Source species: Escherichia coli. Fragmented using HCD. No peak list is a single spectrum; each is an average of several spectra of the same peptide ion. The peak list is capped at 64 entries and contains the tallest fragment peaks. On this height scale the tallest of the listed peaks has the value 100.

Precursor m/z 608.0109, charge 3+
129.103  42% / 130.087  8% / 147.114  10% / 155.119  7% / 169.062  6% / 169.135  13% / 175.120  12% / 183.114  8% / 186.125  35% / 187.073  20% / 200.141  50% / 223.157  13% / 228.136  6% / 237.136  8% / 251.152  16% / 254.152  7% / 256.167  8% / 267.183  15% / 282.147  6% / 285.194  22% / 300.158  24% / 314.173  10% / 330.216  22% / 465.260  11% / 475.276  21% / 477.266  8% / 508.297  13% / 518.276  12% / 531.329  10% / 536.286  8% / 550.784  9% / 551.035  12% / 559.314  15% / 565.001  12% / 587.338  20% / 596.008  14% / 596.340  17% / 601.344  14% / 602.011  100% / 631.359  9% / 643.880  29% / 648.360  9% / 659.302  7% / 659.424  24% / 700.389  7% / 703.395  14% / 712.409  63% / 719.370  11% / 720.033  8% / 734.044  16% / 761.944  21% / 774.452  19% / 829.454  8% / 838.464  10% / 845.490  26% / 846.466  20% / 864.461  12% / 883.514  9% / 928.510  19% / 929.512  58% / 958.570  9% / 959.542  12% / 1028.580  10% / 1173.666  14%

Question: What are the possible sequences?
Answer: EGLVHISQIADKRVEK (near certain, 99%)

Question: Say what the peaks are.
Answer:
  147.114 y1
  531.329 y4
  659.424 y5
  330.216 y5 2+
  774.452 y6
  845.490 y7
  958.570 y8
  1173.666 y10
  587.338 y10 2+
  643.880 y11 2+
  712.409 y12 2+
  761.944 y13 2+
  565.001 y15 3+
  187.073 b2
  300.158 b3
  536.286 b5
  864.461 b8
  838.464 b15 2+
  129.103 y1-H2O
  130.087 y1-NH3
  169.062 b2-H2O
  282.147 b3-H2O
  518.276 b5-H2O
  631.359 b6-H2O
  959.542 b9-H2O
  829.454 b15-H2O 2+
  508.297 a5
  602.011 prec-H2O 3+
  223.157 int(HI-CO)
  237.136 int(VH)
  251.152 int(HI)